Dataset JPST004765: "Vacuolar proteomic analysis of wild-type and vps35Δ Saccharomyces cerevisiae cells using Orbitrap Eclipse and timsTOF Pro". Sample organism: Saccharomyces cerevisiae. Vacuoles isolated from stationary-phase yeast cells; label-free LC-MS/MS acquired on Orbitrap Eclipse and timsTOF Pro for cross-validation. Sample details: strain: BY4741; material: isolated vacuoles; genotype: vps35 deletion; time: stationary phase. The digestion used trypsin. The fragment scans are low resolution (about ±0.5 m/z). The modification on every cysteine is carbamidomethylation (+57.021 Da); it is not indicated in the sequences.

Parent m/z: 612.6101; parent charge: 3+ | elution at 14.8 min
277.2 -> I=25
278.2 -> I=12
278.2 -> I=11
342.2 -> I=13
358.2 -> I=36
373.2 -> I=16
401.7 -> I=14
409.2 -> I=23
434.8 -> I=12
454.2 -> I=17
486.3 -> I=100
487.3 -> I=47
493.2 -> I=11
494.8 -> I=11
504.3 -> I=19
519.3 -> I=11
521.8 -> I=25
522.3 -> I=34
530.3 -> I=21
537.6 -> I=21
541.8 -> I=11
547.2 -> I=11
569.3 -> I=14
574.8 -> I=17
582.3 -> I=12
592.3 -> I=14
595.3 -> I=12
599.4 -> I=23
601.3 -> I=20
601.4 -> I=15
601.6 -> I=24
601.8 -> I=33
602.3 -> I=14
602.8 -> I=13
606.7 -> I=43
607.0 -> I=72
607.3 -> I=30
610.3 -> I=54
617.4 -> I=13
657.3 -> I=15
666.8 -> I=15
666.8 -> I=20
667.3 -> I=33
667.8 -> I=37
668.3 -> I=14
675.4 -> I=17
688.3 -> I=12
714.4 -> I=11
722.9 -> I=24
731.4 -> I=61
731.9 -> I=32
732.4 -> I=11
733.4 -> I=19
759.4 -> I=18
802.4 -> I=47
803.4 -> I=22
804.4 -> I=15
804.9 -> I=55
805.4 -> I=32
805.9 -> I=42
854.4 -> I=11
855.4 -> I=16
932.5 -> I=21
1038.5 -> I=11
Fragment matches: y3 409.2; y6 731.4; y7 802.4; y7^2 401.7; y9^2 530.3; y10^2 610.3; y11^2 666.8; y13^2 804.9; y14^2 854.4; b4 504.3; b5 617.4; y5-NH3 657.3; b3-NH3 358.2; b4-H2O 486.3; b5-H2O 599.4; b6-H2O 759.4; b12^2 or y6-NH3 714.4; p-H2O^3 607.0; y7 iso1 803.4
Matches:
- QVFEICQEAGQHMMK | very strong
Modified residues: only the fixed ones
Explained intensity: 41%
Bond coverage: 8 of 14
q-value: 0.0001
From protein: Protein transport protein SEC39 (SEC39, Q12745)
Protein positions: 595-609
Species: Saccharomyces cerevisiae
Neutral mass: 1834.808 Da